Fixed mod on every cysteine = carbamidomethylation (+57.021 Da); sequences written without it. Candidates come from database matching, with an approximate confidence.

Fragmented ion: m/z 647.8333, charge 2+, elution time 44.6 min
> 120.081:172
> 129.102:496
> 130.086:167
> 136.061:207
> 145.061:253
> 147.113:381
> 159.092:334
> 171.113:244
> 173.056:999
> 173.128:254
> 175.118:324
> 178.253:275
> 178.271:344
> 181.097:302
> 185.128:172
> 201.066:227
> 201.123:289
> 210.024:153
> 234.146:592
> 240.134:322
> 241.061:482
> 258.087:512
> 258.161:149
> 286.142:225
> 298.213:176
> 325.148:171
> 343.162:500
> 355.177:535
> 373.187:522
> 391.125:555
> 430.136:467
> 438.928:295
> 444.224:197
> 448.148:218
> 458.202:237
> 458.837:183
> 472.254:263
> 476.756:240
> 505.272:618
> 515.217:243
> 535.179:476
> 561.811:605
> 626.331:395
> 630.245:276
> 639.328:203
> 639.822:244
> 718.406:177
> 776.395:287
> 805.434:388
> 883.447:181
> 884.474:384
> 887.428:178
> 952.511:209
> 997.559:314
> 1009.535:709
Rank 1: [+43.0058]-EIGFSDKQISK [fairly high]
Formula: C56H91N15O20 | Theoretical neutral mass: 1293.6565 Da | Precursor error: -3.4 ppm | Backbone bonds with an ion: 7 of 10 | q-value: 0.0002 | Protein: Carbamoyl-phosphate synthase [ammonia], mitochondrial (Cps1, Q8C196) | Species: Mus musculus | Observed mass: 1293.652 Da | Stretches of unproven order: D6-I9
Ions assigned: y1 at 147.113, y2 at 234.146, y6 at 718.406, y7 at 805.434, y8 at 952.511, y8²⁺ at 476.756, y9 at 1009.535, y9²⁺ at 505.272, y10²⁺ at 561.811, b1 at 173.056, b2 at 286.142, b3 at 343.162, y1-H2O at 129.102, y1-NH3 at 130.086, b3-H2O at 325.148, a1 at 145.061, parent-NH3²⁺ at 639.328, Imm-F at 120.081

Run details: The sample material stems from Mus musculus. Sample details: material: liver; time: adult; extract: 80S ribosome (monosome) proteins. The protein sample was treated with trypsin for digestion. MS instrument: Orbitrap Fusion Lumos | fragmentation: HCD.